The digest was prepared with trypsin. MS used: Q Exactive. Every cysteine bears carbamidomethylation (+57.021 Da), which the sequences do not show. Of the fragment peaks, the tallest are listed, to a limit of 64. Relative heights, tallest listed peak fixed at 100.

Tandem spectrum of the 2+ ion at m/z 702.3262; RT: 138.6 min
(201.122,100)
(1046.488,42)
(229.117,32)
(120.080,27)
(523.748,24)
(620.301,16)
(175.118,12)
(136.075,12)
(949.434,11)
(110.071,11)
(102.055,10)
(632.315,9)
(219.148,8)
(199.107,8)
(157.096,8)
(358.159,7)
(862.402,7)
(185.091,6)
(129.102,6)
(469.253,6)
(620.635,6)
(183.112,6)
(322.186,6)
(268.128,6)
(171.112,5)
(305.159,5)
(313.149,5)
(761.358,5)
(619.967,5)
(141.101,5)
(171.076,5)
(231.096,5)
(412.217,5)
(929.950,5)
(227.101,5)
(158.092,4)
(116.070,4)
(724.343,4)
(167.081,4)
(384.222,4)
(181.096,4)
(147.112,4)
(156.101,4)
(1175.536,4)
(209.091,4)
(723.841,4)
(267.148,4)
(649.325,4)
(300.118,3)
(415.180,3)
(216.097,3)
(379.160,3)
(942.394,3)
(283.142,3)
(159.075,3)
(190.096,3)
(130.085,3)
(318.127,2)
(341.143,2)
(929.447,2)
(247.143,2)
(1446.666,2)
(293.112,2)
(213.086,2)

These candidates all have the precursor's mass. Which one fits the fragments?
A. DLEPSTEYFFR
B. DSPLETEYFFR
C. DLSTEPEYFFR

A

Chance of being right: 0.99
Annotation:
y1 175.118
y2 322.186
y3 469.253
y4 632.315
y5 761.358
y6 862.402
y7 949.434
y8 1046.488
y8++ 523.748
y9 1175.536
b2 229.117
b3 358.159
y1-NH3 158.092
y2-NH3 305.159
a2 201.122
internal PS-CO 157.096
internal PS-H2O 167.081
internal PS 185.091
internal EP-CO 199.107
internal EP-H2O 209.091
internal TE-H2O 213.086
internal EP 227.101
internal TE 231.096
internal EY 293.112
internal STE-H2O 300.118
internal STE 318.127
internal EPST 415.180
Imm-E 102.055
Imm-F 120.080
Imm-Y 136.075